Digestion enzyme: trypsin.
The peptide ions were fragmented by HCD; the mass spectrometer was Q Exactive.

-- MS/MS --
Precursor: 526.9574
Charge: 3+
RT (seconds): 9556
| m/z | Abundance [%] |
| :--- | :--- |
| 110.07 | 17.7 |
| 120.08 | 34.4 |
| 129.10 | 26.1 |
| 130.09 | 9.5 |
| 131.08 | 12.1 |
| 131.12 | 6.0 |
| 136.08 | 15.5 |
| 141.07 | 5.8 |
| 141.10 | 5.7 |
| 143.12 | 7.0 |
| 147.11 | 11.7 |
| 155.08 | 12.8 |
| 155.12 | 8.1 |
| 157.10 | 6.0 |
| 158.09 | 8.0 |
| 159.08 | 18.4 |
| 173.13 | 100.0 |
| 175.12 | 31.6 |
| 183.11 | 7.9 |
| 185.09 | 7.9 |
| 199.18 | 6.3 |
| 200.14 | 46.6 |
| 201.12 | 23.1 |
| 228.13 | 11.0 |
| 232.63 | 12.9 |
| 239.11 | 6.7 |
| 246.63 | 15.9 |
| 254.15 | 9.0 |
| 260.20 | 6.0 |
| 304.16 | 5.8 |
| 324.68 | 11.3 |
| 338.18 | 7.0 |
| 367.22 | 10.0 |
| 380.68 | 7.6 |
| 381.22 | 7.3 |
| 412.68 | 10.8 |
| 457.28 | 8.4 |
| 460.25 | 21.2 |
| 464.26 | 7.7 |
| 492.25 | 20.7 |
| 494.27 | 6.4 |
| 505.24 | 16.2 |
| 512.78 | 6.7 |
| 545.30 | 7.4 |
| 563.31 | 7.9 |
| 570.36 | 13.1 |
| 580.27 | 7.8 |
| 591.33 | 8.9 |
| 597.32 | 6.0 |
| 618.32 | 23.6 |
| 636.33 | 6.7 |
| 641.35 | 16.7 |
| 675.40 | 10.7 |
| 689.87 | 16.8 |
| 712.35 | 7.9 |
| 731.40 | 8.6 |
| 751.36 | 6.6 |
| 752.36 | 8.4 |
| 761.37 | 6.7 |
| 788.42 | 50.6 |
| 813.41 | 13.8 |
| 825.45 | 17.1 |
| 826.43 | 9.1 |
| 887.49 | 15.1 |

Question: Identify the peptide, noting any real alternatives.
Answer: SLPGVTHVGILSNER (confident)

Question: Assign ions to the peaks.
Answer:
* 175.12 = y1 +R
* 304.16 = y2 +E
* 505.24 = y4 +SN
* 618.32 = y5 +L
* 731.40 = y6 +I
* 788.42 = y7 +G
* 887.49 = y8 +V
* 512.78 = y9²⁺ +H
* 641.35 = y12²⁺ +GVT
* 689.87 = y13²⁺ +P
* 460.25 = y13³⁺
* 201.12 = b2 +SL
* 158.09 = y1-NH3
* 183.11 = b2-H2O
* 173.13 = a2
* 254.15 = int(PGV)
* 338.18 = int(VTH)
* 591.33 = int(PGVTHV)
* 110.07 = imm. H